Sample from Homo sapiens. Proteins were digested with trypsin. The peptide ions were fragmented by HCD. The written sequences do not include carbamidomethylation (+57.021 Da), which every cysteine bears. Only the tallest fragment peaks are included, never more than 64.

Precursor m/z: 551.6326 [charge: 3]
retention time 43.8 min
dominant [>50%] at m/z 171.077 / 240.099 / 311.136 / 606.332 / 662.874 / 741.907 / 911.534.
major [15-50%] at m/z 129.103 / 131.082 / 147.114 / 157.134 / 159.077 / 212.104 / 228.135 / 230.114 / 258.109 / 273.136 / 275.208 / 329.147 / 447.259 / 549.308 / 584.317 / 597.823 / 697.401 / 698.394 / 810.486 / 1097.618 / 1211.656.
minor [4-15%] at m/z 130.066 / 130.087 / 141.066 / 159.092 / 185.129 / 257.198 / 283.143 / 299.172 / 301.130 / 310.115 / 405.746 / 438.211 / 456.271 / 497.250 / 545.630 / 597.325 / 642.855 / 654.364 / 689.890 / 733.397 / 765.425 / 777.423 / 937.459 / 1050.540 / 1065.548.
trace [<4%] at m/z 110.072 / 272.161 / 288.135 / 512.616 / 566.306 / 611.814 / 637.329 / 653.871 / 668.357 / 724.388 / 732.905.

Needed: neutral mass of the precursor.
Neutral mass = 3 × (m/z − 1.00728) = 1651.876 Da.

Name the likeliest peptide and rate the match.
(ac)-GASAINWTLIHGDKK
Assignment confidence: 0.99
Other contenders: none found

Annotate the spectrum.
ion	m/z
b3-H2O	240.099
y10++	606.332
b4-H2O	311.136
y11++	662.874
y8	911.534
y13++	741.907
b2	171.077
y5	584.317
y12++	698.394
y2	275.208
y7	810.486
y9++	549.308
y4	447.259
b3	258.109
b4	329.147
y9	1097.618
y6	697.401
y10-NH3++	597.823
internal NW-CO	273.136
a3	230.114
internal IN	228.135
y10	1211.656
y1-H2O	129.103
y1	147.114
internal AI-CO	157.134
internal AS	159.077
internal AS-CO	131.082
y11-NH3++	654.364
internal NW	301.130
Imm-W	159.092
internal AS-H2O	141.066
y10-H2O++	597.325
parent-H2O+++	545.630
y1-NH3	130.087
internal AIN	299.172
internal HGD	310.115
y8++	456.271
internal HGDK	438.211
y7++	405.746
internal AI	185.129
y2-H2O	257.198
y13-NH3++	733.397
y14++	777.423
y5-H2O	566.306
y11-H2O++	653.871
Imm-H	110.072
internal WT	288.135
internal SAI	272.161
y13-H2O++	732.905

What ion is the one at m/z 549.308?
m/z 549.308 is labelled y9++, which refers to the last 9 residues (WTLIHGDKK), charge 2+.

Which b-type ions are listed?
b2, b3 and b4.

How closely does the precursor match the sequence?
theoretical_mz=551.6300; error=+4.7 ppm.

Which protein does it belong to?
Cytosolic 10-formyltetrahydrofolate dehydrogenase (ALDH1L1, O75891), residues 115 to 129.